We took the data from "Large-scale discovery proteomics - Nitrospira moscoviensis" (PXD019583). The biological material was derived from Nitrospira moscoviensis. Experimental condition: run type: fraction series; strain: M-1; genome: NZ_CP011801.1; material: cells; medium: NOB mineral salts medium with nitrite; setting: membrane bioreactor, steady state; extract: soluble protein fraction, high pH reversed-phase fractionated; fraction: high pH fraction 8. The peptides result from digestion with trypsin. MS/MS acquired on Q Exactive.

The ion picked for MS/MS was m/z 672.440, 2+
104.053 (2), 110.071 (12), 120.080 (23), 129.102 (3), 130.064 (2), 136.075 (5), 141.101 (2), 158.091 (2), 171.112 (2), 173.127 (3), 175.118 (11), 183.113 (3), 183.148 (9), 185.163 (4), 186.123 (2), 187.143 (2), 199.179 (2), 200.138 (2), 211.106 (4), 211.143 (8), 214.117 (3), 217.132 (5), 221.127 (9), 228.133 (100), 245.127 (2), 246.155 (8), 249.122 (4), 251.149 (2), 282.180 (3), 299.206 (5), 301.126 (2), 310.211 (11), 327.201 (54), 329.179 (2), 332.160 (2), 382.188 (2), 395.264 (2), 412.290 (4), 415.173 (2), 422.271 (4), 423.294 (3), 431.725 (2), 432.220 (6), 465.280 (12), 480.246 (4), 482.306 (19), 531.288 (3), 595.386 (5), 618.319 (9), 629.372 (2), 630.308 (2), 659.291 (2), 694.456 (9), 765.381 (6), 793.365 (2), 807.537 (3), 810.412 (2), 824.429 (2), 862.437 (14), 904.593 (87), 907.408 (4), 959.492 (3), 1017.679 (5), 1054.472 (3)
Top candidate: LNVIPIVIPPLR [99%]
Mods: none; Theoretical neutral mass: 1342.8700 Da; Explained intensity: 67%; Cleavages seen: 8 of 11; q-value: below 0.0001; Source protein: Acetoacetate metabolism regulatory protein AtoC (atoC, A0A0K2GCK2); Species: Nitrospira moscoviensis; Neutral mass: 1342.865 Da
Annotation:
  158.09 y1-NH3
  175.12 y1
  183.15 IP-CO internal
  186.12 NV-CO internal
  200.14 a2
  211.11 b2-NH3
  211.14 IP internal
  214.12 NV internal
  228.13 b2
  299.21 a3
  310.21 VIP internal
  327.20 b3
  422.27 b4-H2O
  423.29 VIPI internal
  465.28 y4-NH3
  482.31 y4
  595.39 y5
  694.46 y6
  807.54 y7
  904.59 y8
  1017.68 y9